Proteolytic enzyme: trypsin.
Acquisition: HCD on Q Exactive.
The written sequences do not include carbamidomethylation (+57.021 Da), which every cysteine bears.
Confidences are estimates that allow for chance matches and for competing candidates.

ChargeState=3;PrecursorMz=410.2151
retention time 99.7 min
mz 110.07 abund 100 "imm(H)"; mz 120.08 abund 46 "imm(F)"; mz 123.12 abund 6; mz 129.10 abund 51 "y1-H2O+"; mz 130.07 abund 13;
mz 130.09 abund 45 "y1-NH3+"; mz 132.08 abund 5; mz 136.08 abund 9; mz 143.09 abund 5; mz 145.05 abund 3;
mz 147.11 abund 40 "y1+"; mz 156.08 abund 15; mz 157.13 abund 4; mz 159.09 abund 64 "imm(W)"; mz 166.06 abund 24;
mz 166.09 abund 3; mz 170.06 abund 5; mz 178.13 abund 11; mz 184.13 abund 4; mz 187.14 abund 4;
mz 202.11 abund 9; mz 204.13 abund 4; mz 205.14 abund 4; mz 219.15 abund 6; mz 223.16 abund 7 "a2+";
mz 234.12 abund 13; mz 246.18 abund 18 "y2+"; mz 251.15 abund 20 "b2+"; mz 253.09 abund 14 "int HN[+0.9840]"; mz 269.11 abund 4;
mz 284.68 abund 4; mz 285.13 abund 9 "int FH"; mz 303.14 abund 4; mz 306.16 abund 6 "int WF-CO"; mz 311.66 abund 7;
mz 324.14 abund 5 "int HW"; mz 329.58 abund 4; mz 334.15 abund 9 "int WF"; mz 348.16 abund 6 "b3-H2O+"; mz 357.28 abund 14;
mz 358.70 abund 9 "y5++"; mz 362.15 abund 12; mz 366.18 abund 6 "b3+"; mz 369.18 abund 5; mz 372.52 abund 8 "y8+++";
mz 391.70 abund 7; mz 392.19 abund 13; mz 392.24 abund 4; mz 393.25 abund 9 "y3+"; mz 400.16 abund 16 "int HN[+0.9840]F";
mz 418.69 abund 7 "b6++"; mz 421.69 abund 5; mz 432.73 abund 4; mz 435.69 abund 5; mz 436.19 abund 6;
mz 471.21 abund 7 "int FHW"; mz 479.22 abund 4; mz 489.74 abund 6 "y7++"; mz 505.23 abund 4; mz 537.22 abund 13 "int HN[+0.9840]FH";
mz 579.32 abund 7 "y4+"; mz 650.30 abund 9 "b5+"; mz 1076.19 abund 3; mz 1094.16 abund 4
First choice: LHN[+0.9840]FHWFVK
Posterior probability: 0.99
Modified residues: deamidation on N3
Formula: C62H81N15O12
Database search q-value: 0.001
Measured neutral mass: 1227.623 Da
Residues whose order the peaks leave open: none